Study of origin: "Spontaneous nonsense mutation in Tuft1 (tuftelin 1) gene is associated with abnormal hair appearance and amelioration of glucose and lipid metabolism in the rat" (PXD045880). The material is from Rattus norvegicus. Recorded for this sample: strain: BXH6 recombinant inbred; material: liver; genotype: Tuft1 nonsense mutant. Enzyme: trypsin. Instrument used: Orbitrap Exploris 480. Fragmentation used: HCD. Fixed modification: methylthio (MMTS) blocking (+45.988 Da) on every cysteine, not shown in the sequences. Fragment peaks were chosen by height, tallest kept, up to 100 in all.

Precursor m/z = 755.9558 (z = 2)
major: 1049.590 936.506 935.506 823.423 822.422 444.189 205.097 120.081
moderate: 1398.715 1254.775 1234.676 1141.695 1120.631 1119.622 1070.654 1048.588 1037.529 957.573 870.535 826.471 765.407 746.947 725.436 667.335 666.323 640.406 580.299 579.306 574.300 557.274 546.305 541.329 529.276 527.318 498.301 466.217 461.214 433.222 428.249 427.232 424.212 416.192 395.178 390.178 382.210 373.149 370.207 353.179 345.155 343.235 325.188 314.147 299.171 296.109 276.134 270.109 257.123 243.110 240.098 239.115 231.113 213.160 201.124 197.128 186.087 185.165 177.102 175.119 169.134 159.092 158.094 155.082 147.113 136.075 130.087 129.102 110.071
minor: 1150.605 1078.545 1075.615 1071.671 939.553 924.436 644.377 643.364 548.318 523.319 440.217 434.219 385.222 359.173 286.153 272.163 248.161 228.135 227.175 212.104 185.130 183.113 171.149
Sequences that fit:
1. QQLALSLLEVLQR (highly likely, 90%)
Modified residues: none | Precursor mass error: +6.1 ppm | Bonds covered: 7 of 12 | Measured neutral mass: 1509.897 Da | Order not shown by the fragments: E9-Q12
Peaks accounted for:
* 158.094 = y1-NH3
* 175.119 = y1
* 239.115 = b2-H2O
* 240.098 = b2-NH3
* 257.123 = b2
* 286.153 = y2-NH3
* 353.179 = b3-NH3
* 370.207 = b3
* 424.212 = b4-NH3
* 498.301 = y4-NH3
* 527.318 = y9-NH3^2
* 644.377 = y5
* 746.947 = precursor-H2O^2
* 870.535 = y7
* 939.553 = y8-H2O
* 957.573 = y8
* 1070.654 = y9
* 1141.695 = y10
* 1254.775 = y11
Probably co-isolated: FGANAILGVSLAVCK (2+), giving y1 147.113, b2 205.097, b3 276.134, y2 296.109, b4 390.178, y3 395.178, b5 461.214, y4 466.217, b6 574.300, y8 822.422, y9 935.506, y10 1048.588, y11 1119.622